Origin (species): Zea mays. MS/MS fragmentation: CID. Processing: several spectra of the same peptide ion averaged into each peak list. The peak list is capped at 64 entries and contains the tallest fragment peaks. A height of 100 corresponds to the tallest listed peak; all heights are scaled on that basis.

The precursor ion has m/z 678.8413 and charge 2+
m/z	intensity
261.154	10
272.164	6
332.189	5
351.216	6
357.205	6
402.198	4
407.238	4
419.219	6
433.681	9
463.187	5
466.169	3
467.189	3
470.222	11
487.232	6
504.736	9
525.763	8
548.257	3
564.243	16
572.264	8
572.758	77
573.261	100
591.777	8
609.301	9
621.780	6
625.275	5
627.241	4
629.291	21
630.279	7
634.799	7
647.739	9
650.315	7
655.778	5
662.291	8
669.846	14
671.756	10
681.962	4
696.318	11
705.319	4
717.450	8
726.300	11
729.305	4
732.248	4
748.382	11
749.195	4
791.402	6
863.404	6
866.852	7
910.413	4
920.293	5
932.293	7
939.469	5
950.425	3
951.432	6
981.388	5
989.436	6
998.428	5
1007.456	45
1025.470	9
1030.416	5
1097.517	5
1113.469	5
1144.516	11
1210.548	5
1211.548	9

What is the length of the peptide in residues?
Number of residues: 13.

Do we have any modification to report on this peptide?
No reportable modification.

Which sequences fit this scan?
1) VIHGSDSIESANK | 0.99

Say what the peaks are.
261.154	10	y2
272.164	6	?
332.189	5	y3
351.216	6	?
357.205	6	?
402.198	4	y4-NH3
407.238	4	b4
419.219	6	y4
433.681	9	?
463.187	5	?
466.169	3	?
467.189	3	y9-NH3²⁺
470.222	11	?
487.232	6	?
504.736	9	?
525.763	8	?
548.257	3	y5
564.243	16	y11-NH3²⁺
572.264	8	?
572.758	77	y11²⁺
573.261	100	y11²⁺ isotope
591.777	8	?
609.301	9	b6
621.780	6	?
625.275	5	?
627.241	4	?
629.291	21	y12²⁺
630.279	7	?
634.799	7	?
647.739	9	?
650.315	7	?
655.778	5	?
662.291	8	?
669.846	14	precursor-H2O²⁺
671.756	10	?
681.962	4	?
696.318	11	b7
705.319	4	?
717.450	8	?
726.300	11	?
729.305	4	?
732.248	4	?
748.382	11	y7
749.195	4	?
791.402	6	b8-H2O
863.404	6	y8
866.852	7	?
910.413	4	?
920.293	5	?
932.293	7	?
939.469	5	?
950.425	3	y9
951.432	6	?
981.388	5	?
989.436	6	y10-H2O
998.428	5	?
1007.456	45	y10
1025.470	9	b10
1030.416	5	?
1097.517	5	?
1113.469	5	?
1144.516	11	y11
1210.548	5	b12
1211.548	9	?

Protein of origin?
Nucleoside diphosphate kinase 1 (ndpk1, B4FK49), residues 113 to 125.